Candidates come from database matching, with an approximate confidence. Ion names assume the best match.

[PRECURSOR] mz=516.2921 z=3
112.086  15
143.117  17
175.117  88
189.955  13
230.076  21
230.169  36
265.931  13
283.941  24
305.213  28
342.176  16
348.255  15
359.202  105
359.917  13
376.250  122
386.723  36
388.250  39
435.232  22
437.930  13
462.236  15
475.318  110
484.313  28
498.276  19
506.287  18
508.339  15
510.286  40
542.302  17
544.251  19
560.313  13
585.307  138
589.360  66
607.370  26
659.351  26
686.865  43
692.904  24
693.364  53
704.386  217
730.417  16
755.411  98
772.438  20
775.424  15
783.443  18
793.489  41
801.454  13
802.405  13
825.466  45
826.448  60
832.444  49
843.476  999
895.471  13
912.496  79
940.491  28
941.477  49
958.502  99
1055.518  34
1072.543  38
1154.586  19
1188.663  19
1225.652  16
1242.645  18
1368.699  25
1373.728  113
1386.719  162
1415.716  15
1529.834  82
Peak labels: 112.086: immonium R-NH3, 175.117: y1, 230.076: int(NN(+0.98)), 305.213: intact tag, 342.176: y3-NH3, 348.255: a1, 359.202: y3, 376.250: b1, 386.723: y7++, 475.318: b2, 498.276: y4-NH3, 510.286: precursor-H2O+++, 585.307: y5-NH3, 589.360: b3, 704.386: b4, 755.411: y7-NH3, 772.438: y7, 775.424: b5, 825.466: y8-H2O, 826.448: y8-NH3, 832.444: b6, 843.476: y8, 940.491: y9-H2O, 941.477: y9-NH3, 958.502: y9, 1055.518: y10-NH3, 1072.543: y10, 1154.586: y11-NH3, 1188.663: b9
Sequence: (+304.21)-AVNN(+0.98)AGISRPSR (confidence 99%)
Mods: a TMTpro tag on the N-terminus and deamidation on N4
Molecular formula: C58[13C]7H112N20[15N]2O21
Precursor error: -0.2 ppm
Intensity explained: 70%
Backbone bonds with an ion: 8 of 11
Organism: Mus musculus
Measured neutral mass: 1545.854 Da
Order not shown by the fragments: I7-R9, P10-S11

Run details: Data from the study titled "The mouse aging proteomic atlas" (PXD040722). This sample is of Mus musculus origin. Sample conditions: strain: C57BL/6J; genotype: wild type; mixed in run: ages 6, 15, 24 and 30 months. Protein digestion was performed with trypsin. The experiment used Orbitrap Fusion Lumos as its mass spectrometer.